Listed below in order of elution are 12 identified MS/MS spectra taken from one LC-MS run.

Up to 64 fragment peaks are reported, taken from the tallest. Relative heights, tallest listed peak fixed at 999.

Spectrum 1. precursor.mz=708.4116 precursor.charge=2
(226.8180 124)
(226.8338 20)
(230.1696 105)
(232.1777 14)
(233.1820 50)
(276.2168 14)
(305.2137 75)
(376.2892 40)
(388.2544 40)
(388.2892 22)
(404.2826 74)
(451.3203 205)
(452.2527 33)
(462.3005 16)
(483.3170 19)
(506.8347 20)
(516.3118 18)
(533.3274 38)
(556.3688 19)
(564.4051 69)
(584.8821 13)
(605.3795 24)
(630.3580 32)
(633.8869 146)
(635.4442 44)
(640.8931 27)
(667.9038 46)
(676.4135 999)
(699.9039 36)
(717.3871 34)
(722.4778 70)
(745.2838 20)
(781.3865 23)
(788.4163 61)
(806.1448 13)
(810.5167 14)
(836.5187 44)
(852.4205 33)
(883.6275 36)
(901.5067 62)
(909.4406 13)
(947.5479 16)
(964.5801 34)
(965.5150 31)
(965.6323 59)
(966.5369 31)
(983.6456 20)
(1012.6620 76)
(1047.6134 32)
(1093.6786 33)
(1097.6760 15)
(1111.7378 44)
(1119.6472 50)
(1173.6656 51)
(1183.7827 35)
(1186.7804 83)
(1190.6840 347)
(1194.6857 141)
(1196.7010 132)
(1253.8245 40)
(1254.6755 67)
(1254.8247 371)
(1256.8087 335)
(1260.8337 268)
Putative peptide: [+304.2071]-M[+15.9949]QNSALK[+304.2071]
Probability: 90%
Modifications: a TMTpro tag on the N-terminus, oxidation on M1 and a TMTpro tag on K7; Bond coverage: 6 of 6
Identified fragments: 305.2137 is tag ion, 451.3203 is y1, 452.2527 is b1, 516.3118 is b2-CH4SO, 564.4051 is y2, 630.3580 is b3-CH4SO, 635.4442 is y3, 676.4135 is precursor-CH4SO(2+), 699.9039 is precursor-NH3(2+), 717.3871 is b4-CH4SO, 722.4778 is y4, 781.3865 is b4, 836.5187 is y5, 852.4205 is b5, 901.5067 is b6-CH4SO, 947.5479 is y6-NH3, 964.5801 is y6, 965.5150 is b6

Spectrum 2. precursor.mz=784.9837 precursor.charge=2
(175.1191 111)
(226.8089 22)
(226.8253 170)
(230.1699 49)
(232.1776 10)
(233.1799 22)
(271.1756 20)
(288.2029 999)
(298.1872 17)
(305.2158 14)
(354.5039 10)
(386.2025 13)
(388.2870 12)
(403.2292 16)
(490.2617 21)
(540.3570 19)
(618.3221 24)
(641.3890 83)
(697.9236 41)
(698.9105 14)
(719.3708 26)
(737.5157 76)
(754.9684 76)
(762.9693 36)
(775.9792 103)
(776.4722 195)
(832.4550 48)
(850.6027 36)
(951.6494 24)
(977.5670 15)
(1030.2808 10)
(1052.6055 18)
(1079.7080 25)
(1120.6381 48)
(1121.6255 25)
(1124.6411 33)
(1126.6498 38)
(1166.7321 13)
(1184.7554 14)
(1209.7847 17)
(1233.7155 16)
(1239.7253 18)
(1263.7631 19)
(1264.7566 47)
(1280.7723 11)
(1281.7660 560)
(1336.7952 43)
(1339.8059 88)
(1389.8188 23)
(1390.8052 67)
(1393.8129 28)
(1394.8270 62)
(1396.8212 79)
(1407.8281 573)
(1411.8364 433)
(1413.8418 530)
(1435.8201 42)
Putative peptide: [+304.2071]-K[+304.2071]LTQSDIR
Probability: 99%
Modifications: a TMTpro tag on the N-terminus and a TMTpro tag on K1; Bond coverage: 7 of 7
Identified fragments: 175.1191 is y1, 271.1756 is y2-NH3, 288.2029 is y2, 305.2158 is tag ion, 386.2025 is y3-NH3, 403.2292 is y3, 490.2617 is y4, 540.3570 is b4(2+), 618.3221 is y5, 641.3890 is b6(2+), 697.9236 is b7(2+), 719.3708 is y6, 737.5157 is b1, 775.9792 is precursor-H2O(2+), 776.4722 is precursor-NH3(2+), 832.4550 is y7, 850.6027 is b2, 951.6494 is b3, 1079.7080 is b4, 1166.7321 is b5, 1263.7631 is b6-H2O, 1281.7660 is b6

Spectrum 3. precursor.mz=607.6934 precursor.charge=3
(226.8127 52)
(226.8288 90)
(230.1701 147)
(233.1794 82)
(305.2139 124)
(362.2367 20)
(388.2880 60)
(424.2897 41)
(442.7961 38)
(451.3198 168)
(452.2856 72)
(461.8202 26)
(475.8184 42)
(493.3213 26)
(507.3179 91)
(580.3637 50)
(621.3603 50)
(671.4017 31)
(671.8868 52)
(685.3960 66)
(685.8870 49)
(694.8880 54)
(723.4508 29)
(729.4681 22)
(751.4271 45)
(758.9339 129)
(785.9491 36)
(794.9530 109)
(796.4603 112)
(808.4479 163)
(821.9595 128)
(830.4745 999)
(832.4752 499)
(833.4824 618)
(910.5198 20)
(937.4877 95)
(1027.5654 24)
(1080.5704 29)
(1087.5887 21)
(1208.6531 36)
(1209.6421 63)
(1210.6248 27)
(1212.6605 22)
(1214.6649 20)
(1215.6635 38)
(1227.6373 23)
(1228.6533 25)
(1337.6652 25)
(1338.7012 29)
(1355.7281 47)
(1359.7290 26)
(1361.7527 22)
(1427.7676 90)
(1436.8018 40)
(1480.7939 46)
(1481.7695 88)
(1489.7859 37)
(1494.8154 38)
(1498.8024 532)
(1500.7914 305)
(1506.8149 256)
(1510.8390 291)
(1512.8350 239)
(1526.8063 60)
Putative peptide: [+304.2071]-FK[+304.2071]EGGNEK[+304.2071]
Probability: 90%
Modifications: a TMTpro tag on the N-terminus, a TMTpro tag on K2 and a TMTpro tag on K8; Bond coverage: 6 of 7
Identified fragments: 305.2139 is tag ion, 424.2897 is a1, 442.7961 is b2(2+), 451.3198 is y1, 452.2856 is b1, 507.3179 is b3(2+), 580.3637 is y2, 621.3603 is b6(2+), 685.3960 is y7(2+), 685.8870 is b7(2+), 751.4271 is y4, 808.4479 is y5, 937.4877 is y6

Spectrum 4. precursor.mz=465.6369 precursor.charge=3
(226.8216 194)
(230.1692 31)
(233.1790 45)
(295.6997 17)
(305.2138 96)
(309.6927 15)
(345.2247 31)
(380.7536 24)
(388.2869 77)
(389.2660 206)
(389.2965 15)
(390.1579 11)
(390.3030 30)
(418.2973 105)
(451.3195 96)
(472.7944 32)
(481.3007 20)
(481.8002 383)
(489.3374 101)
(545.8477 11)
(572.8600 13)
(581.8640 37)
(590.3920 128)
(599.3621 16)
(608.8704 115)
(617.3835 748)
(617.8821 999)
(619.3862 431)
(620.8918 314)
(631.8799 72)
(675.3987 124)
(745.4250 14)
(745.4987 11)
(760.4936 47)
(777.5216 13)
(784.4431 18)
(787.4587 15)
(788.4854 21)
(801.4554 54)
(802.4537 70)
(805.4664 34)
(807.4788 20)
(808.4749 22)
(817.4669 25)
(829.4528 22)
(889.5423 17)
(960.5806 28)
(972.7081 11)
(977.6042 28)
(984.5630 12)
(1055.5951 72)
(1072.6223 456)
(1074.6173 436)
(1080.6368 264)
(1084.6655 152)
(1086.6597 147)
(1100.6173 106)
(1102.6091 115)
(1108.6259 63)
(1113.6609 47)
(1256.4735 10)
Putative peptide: [+304.2071]-LAEGIRK[+304.2071]
Probability: 90%
Modifications: a TMTpro tag on the N-terminus and a TMTpro tag on K7; Bond coverage: 6 of 6
Identified fragments: 295.6997 is y2-NH3(2+), 305.2138 is tag ion, 380.7536 is y4-NH3(2+), 389.2660 is y4(2+), 390.3030 is a1, 418.2973 is b1, 451.3195 is y1, 472.7944 is b6(2+), 489.3374 is b2, 675.3987 is b4, 760.4936 is y4-NH3, 777.5216 is y4, 788.4854 is b5, 889.5423 is y5-NH3, 960.5806 is y6-NH3, 977.6042 is y6

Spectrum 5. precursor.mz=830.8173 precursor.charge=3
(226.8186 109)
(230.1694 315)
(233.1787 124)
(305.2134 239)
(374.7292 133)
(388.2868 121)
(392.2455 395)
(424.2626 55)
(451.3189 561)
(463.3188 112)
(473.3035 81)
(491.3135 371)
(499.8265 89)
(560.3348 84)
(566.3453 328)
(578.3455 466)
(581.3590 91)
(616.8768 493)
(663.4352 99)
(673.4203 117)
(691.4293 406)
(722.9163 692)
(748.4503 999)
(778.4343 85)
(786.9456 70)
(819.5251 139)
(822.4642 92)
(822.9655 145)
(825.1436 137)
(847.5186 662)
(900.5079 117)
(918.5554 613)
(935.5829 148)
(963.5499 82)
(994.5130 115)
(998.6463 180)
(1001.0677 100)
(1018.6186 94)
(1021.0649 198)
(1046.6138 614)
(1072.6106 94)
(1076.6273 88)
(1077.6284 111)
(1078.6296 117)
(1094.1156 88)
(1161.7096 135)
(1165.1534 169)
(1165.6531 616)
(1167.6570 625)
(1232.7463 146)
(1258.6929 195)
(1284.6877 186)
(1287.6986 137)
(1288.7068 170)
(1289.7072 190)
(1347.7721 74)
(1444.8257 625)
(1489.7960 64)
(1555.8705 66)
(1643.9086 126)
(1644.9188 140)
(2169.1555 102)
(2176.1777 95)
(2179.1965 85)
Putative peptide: [+304.2071]-SVSLGVAQPDAYK[+304.2071]DK[+304.2071]
Probability: 99%
Modifications: a TMTpro tag on the N-terminus, a TMTpro tag on K13 and a TMTpro tag on K15; Bond coverage: 14 of 14
Identified fragments: 305.2134 is tag ion, 392.2455 is b1, 451.3189 is y1, 463.3188 is a2, 473.3035 is b2-H2O, 491.3135 is b2, 499.8265 is y3(2+), 560.3348 is b3-H2O, 566.3453 is y2, 578.3455 is b3, 581.3590 is y4(2+), 616.8768 is y5(2+), 663.4352 is a4, 673.4203 is b4-H2O, 691.4293 is b4, 722.9163 is y7(2+), 748.4503 is b5, 778.4343 is y8-NH3(2+), 786.9456 is y8(2+), 819.5251 is a6, 822.4642 is y9(2+), 822.9655 is y9(2+) 13C, 825.1436 is precursor-NH3(3+), 847.5186 is b6, 900.5079 is y11(2+), 918.5554 is b7, 994.5130 is PDAYK[+304.2071]D internal, 998.6463 is y3, 1018.6186 is a8, 1046.6138 is b8, 1161.7096 is y4, 1232.7463 is y5, 1258.6929 is b10, 1347.7721 is y6, 1444.8257 is y7, 1555.8705 is y8-NH3, 1643.9086 is y9, 1644.9188 is y9 13C

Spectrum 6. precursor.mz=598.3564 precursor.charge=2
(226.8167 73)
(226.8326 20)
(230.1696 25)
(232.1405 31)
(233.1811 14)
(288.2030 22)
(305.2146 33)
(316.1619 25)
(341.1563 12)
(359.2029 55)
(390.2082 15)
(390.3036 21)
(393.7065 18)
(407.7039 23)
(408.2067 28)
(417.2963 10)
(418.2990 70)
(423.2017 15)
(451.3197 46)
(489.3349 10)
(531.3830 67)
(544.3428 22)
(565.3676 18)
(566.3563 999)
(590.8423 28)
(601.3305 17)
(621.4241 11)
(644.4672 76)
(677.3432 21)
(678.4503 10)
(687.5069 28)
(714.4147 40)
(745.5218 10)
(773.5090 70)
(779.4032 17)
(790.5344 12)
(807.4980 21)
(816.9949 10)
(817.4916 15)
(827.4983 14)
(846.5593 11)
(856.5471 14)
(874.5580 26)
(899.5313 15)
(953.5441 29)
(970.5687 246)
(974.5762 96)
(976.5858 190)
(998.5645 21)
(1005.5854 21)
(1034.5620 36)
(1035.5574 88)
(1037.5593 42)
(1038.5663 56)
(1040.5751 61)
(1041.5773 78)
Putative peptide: [+304.2071]-LLLETM[+15.9949]R
Probability: 90%
Modifications: a TMTpro tag on the N-terminus and oxidation on M6; Bond coverage: 5 of 6
Identified fragments: 305.2146 is tag ion, 359.2029 is y3-CH4SO, 390.3036 is a1, 418.2990 is b1, 423.2017 is y3, 531.3830 is b2, 566.3563 is precursor-CH4SO(2+), 601.3305 is y5-CH4SO, 644.4672 is b3, 714.4147 is y6-CH4SO, 773.5090 is b4, 846.5593 is a5, 856.5471 is b5-H2O, 874.5580 is b5

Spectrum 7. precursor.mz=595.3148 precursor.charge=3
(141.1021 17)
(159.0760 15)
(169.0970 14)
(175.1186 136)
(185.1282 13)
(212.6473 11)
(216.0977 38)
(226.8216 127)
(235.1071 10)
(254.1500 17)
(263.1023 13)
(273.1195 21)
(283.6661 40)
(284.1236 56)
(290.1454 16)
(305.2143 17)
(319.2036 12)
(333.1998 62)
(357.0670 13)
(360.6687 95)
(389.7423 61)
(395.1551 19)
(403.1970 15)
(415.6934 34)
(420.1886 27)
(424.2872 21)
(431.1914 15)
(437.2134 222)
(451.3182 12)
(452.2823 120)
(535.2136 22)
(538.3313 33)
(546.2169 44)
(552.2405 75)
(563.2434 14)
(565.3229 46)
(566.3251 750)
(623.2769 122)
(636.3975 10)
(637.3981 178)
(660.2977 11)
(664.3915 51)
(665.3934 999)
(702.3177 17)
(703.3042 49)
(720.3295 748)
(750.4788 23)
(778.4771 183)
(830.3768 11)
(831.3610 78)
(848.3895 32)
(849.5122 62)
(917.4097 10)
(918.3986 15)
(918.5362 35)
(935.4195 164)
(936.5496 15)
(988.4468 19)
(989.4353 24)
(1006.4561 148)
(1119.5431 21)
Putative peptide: [+304.2071]-FNVLASQPADFDR
Probability: 99%
Modifications: a TMTpro tag on the N-terminus; Bond coverage: 12 of 12
Identified fragments: 141.1021 is PA-CO internal, 159.0760 is AS internal, 169.0970 is PA internal, 175.1186 is y1, 185.1282 is LA internal, 216.0977 is SQ internal, 235.1071 is DF-CO internal, 263.1023 is DF internal, 273.1195 is y2-NH3, 284.1236 is PAD internal, 290.1454 is y2, 305.2143 is tag ion, 360.6687 is y6(2+), 415.6934 is y7-H2O(2+), 420.1886 is y3-NH3, 424.2872 is a1, 431.1914 is PADF internal, 437.2134 is y3, 452.2823 is b1, 535.2136 is y4-NH3, 538.3313 is a2, 546.2169 is PADFD internal, 552.2405 is y4, 566.3251 is b2, 623.2769 is y5, 637.3981 is a3, 665.3934 is b3, 702.3177 is y6-H2O, 703.3042 is y6-NH3, 720.3295 is y6, 750.4788 is a4, 778.4771 is b4, 830.3768 is y7-H2O, 831.3610 is y7-NH3, 848.3895 is y7, 849.5122 is b5, 917.4097 is y8-H2O, 918.3986 is y8-NH3, 918.5362 is b6-H2O, 935.4195 is y8, 936.5496 is b6, 988.4468 is y9-H2O, 989.4353 is y9-NH3, 1006.4561 is y9, 1119.5431 is y10

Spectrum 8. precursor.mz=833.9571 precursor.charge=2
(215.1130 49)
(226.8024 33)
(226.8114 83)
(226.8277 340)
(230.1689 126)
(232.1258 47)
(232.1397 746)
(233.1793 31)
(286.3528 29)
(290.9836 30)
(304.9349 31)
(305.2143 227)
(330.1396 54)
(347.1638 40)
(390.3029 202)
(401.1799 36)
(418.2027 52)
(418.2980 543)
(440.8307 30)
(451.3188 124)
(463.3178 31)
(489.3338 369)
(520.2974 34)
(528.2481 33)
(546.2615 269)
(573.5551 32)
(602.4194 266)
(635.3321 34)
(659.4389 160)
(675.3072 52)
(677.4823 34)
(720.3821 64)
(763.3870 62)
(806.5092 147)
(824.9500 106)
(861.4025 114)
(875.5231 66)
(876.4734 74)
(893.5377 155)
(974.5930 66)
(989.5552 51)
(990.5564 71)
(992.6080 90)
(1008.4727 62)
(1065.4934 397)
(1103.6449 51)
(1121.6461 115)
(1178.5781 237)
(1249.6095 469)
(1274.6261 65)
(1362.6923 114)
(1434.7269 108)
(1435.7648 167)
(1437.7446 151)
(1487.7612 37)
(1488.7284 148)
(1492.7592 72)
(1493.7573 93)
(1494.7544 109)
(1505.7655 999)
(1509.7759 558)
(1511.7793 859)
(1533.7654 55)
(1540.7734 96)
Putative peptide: [+304.2071]-LALGFSVEQADGR
Probability: 99%
Modifications: a TMTpro tag on the N-terminus; Bond coverage: 11 of 12
Identified fragments: 215.1130 is y2-NH3, 232.1397 is y2, 305.2143 is tag ion, 330.1396 is y3-NH3, 347.1638 is y3, 390.3029 is a1, 401.1799 is y4-NH3, 418.2027 is y4, 418.2980 is b1, 489.3338 is b2, 528.2481 is y5-H2O, 546.2615 is y5, 602.4194 is b3, 659.4389 is b4, 675.3072 is y6, 806.5092 is b5, 824.9500 is precursor-H2O(2+), 861.4025 is y8, 875.5231 is b6-H2O, 893.5377 is b6, 974.5930 is b7-H2O, 992.6080 is b7, 1008.4727 is y9, 1065.4934 is y10, 1103.6449 is b8-H2O, 1121.6461 is b8, 1178.5781 is y11, 1249.6095 is y12, 1435.7648 is b11

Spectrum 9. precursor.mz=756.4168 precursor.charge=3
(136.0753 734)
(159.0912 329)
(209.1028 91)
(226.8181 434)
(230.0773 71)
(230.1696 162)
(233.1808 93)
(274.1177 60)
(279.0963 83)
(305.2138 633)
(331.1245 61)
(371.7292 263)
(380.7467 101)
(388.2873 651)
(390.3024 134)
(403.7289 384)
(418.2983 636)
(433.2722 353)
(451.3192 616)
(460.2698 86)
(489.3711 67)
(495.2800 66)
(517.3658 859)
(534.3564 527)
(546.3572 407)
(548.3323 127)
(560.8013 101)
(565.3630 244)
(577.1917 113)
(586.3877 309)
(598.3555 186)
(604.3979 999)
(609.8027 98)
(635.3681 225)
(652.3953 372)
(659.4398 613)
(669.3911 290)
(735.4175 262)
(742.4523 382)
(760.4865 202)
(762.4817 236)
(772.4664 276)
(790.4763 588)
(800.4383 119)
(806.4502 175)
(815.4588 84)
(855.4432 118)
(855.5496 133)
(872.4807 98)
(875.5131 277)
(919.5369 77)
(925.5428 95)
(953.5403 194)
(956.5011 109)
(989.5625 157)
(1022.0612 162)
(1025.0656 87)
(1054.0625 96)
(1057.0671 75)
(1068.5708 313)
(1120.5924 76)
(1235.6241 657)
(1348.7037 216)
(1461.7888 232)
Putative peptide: [+304.2071]-QLLTDNMDILHAM[+15.9949]K[+304.2071]
Probability: 99%
Modifications: a TMTpro tag on the N-terminus, oxidation on M13 and a TMTpro tag on K14; Bond coverage: 13 of 13
Identified fragments: 305.2138 is tag ion, 331.1245 is TDN internal, 371.7292 is y4-CH4SO(2+), 403.7289 is y4(2+), 433.2722 is b1, 451.3192 is y1, 460.2698 is y5(2+), 534.3564 is y2-CH4SO, 546.3572 is b2, 598.3555 is y2, 659.4398 is b3, 669.3911 is y3, 742.4523 is y4-CH4SO, 760.4865 is b4, 806.4502 is y4, 875.5131 is b5, 919.5369 is y5, 989.5625 is b6, 1120.5924 is b7, 1235.6241 is b8, 1348.7037 is b9, 1461.7888 is b10

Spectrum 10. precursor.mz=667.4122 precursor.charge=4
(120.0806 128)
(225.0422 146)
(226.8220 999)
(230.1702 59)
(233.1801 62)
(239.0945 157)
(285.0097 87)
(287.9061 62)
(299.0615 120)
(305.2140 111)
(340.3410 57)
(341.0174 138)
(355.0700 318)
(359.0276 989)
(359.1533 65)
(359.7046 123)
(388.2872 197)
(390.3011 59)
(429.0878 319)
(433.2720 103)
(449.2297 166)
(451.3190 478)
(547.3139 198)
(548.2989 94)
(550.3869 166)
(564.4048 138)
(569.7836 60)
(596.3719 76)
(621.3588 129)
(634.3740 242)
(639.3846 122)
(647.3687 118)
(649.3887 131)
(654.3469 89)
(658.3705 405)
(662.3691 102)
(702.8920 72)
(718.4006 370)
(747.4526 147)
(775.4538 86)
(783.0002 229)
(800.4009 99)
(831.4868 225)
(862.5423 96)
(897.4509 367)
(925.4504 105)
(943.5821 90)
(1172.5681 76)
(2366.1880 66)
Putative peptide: [+304.2071]-GADVALIGTPDGVK[+304.2071]TIVK[+304.2071]
Probability: 90%
Modifications: a TMTpro tag on the N-terminus, a TMTpro tag on K14 and a TMTpro tag on K18; Bond coverage: 8 of 17
Identified fragments: 305.2140 is tag ion, 433.2720 is b2, 451.3190 is y1, 548.2989 is b3, 550.3869 is y2, 647.3687 is b4, 718.4006 is b5, 783.0002 is y9(2+), 831.4868 is b6

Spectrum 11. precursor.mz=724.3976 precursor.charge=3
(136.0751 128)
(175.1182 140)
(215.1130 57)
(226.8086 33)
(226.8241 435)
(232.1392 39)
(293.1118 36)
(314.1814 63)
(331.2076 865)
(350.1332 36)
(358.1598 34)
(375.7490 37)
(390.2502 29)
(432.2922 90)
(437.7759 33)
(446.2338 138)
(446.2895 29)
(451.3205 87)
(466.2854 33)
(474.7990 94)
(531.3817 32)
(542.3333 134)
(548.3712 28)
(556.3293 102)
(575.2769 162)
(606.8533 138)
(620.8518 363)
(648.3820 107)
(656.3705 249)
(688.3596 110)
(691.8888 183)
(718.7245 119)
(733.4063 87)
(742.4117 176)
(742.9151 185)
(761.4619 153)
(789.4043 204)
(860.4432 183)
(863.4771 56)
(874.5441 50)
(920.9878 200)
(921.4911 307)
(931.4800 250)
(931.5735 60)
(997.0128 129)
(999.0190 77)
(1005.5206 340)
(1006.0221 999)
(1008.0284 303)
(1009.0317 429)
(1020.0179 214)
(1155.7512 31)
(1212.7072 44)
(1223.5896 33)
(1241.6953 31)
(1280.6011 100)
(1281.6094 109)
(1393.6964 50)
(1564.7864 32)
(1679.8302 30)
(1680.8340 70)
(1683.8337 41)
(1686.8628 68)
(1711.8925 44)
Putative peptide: [+304.2071]-RFGLLGYEAATLEDVGR
Probability: 99%
Modifications: a TMTpro tag on the N-terminus; Bond coverage: 13 of 16
Identified fragments: 136.0751 is imm Y, 175.1182 is y1, 215.1130 is y2-NH3, 232.1392 is y2, 293.1118 is YE internal, 314.1814 is y3-NH3, 331.2076 is y3, 350.1332 is GYE internal, 358.1598 is LED internal, 437.7759 is b5-NH3(2+), 446.2338 is y4, 446.2895 is b5(2+), 466.2854 is b6-NH3(2+), 474.7990 is b6(2+), 556.3293 is b7(2+), 575.2769 is y5, 620.8518 is b8(2+), 648.3820 is b3-NH3, 656.3705 is b9(2+), 688.3596 is y6, 691.8888 is b10(2+), 718.7245 is precursor-NH3(3+), 733.4063 is b11-H2O(2+), 742.4117 is b11(2+), 742.9151 is b11(2+) 13C, 761.4619 is b4-NH3, 789.4043 is y7, 860.4432 is y8, 863.4771 is b13(2+), 874.5441 is b5-NH3, 920.9878 is b14(2+), 921.4911 is b14(2+) 13C, 931.4800 is y9, 1223.5896 is y11, 1280.6011 is y12, 1281.6094 is y12 13C, 1393.6964 is y13

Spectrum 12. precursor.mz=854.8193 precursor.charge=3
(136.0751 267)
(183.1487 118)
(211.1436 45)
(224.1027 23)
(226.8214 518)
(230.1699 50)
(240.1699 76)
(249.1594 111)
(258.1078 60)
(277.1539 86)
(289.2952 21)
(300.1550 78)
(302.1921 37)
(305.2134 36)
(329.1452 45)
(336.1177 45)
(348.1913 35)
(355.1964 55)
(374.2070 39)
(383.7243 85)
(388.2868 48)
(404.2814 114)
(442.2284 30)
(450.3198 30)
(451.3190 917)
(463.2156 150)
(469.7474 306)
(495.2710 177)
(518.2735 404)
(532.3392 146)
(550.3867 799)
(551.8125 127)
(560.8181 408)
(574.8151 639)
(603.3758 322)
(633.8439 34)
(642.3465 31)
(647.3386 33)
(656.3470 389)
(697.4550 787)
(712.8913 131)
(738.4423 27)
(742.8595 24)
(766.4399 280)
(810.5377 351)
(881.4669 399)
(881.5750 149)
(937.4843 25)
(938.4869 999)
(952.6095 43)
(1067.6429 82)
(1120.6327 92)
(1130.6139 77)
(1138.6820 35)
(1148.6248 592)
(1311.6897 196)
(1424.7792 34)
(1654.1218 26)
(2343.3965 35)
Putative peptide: [+304.2071]-VQAYDGPIYIADAALFVK[+304.2071]
Probability: 99%
Modifications: a TMTpro tag on the N-terminus and a TMTpro tag on K18; Bond coverage: 16 of 17
Identified fragments: 136.0751 is imm Y, 183.1487 is PI-CO internal, 211.1436 is PI internal, 249.1594 is IY-CO internal, 258.1078 is ADA internal, 277.1539 is IY internal, 300.1550 is IAD internal, 305.2134 is tag ion, 329.1452 is ADAA internal, 336.1177 is YDG internal, 348.1913 is YIA internal, 374.2070 is PIY internal, 404.2814 is b1, 451.3190 is y1, 463.2156 is YIAD internal, 532.3392 is b2, 550.3867 is y2, 603.3758 is b3, 697.4550 is y3, 738.4423 is a4, 766.4399 is b4, 810.5377 is y4, 881.4669 is b5, 881.5750 is y5, 938.4869 is b6, 952.6095 is y6, 1067.6429 is y7, 1120.6327 is a8, 1130.6139 is b8-H2O, 1138.6820 is y8, 1148.6248 is b8, 1311.6897 is b9, 1424.7792 is b10

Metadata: Protease: trypsin. Tandem mass spectra were obtained on Orbitrap Fusion Lumos.